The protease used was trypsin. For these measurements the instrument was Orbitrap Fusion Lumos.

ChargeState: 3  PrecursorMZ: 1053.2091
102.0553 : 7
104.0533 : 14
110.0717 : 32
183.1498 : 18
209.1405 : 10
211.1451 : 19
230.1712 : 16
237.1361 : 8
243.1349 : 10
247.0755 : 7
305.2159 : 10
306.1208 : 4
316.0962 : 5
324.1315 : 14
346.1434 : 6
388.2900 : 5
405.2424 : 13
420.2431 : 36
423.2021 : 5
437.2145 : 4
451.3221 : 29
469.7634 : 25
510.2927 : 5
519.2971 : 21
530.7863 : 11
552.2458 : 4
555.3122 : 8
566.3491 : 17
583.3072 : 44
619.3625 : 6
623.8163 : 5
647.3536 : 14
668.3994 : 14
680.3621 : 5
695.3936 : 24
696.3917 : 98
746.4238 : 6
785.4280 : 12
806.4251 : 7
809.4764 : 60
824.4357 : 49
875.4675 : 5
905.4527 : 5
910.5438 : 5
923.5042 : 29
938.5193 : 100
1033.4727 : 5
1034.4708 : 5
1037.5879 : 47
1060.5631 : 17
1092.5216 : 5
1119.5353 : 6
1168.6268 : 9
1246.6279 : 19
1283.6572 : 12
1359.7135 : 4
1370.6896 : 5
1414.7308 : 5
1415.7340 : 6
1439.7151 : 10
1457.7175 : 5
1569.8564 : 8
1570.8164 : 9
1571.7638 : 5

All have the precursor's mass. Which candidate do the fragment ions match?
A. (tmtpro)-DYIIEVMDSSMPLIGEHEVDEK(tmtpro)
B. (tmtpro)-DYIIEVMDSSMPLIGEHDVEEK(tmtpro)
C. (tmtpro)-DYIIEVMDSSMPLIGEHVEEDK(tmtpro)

The answer is (tmtpro)-DYIIEVMDSSMPLIGEHVEEDK(tmtpro), option C. The number of matched b and y ions is 21 for A, 20 for B and 23 for C.

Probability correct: 0.99
Peak labels: Imm-E at 102.06; Imm-M at 104.05; Imm-H at 110.07; int PL-CO at 183.15; int HV-CO at 209.14; int PL at 211.15; int HV at 237.14; int IE at 243.13; int MD at 247.08; intact tag at 305.22; int GEH-H2O at 306.12; int GEH at 324.13; int VMD at 346.14; b1+ at 420.24; int GEHV at 423.20; int IGEH at 437.21; y1+ at 451.32; int PLIGE at 510.29; y6++ at 530.79; a2+ at 555.31; y2+ at 566.35; b2+ at 583.31; y8++ at 623.82; int PLIGEH at 647.35; a3+ at 668.40; y9++ at 680.36; y3+ at 695.39; b3+ at 696.39; y11++ at 785.43; y4-H2O+ at 806.43; b4+ at 809.48; y4+ at 824.44; y5+ at 923.50; b5+ at 938.52; b6+ at 1037.59; y6+ at 1060.56; b7+ at 1168.63; y8+ at 1246.63; b8+ at 1283.66; y9+ at 1359.71; b9+ at 1370.69; b10-H2O+ at 1439.72; b10+ at 1457.72; y11+ at 1569.86